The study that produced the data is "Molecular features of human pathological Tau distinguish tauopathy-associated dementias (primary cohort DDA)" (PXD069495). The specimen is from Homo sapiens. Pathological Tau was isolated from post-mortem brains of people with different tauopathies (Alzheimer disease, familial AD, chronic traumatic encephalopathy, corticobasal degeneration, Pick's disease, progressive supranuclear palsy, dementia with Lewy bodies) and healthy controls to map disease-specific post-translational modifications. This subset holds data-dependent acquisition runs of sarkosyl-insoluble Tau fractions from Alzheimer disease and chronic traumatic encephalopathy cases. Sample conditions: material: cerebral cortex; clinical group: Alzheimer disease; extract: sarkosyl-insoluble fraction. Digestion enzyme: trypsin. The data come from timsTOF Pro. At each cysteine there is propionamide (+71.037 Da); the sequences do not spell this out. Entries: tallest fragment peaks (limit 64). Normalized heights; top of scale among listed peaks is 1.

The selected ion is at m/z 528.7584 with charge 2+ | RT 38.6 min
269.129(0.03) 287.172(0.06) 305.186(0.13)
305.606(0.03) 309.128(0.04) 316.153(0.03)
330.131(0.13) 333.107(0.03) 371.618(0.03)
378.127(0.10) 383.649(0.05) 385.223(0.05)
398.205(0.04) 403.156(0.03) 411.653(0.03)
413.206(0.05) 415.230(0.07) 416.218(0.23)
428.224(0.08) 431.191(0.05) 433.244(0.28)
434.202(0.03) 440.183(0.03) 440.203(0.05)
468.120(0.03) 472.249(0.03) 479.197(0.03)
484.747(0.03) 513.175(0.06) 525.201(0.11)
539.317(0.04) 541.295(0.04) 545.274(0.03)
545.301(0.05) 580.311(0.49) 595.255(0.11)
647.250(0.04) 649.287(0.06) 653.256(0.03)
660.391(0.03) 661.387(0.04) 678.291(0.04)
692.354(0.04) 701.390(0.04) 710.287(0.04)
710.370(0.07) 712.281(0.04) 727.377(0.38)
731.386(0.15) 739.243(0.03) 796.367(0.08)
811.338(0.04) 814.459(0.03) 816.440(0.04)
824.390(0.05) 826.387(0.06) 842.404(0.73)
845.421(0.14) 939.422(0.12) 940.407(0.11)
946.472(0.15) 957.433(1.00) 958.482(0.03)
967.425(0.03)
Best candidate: VDDFFQGTK
Estimated confidence: 0.99
Modified residues: none
Molecular formula: C48H69N11O16
Bonds covered: 6 of 8
Protein match: Dihydropyrimidinase-related protein 3 (DPYSL3, Q14195)
Position in protein: 86-94
Taxon: Homo sapiens
Precursor neutral mass: 1055.502 Da
Peptide ends: one end was not made by the enzyme
Labelled peaks: y8+ (957.433), y7+ (842.404), y5+ (580.311), y6+ (727.377), y4+ (433.244), y4-NH3+ (416.218), y3+ (305.186), b3+ (330.131), y8-H2O+ (939.422), y8-NH3+ (940.407), int(DDFF) (525.201), y4-H2O+ (415.230), y3-H2O+ (287.172), y7-H2O+ (824.390), int(FQGT) (434.202)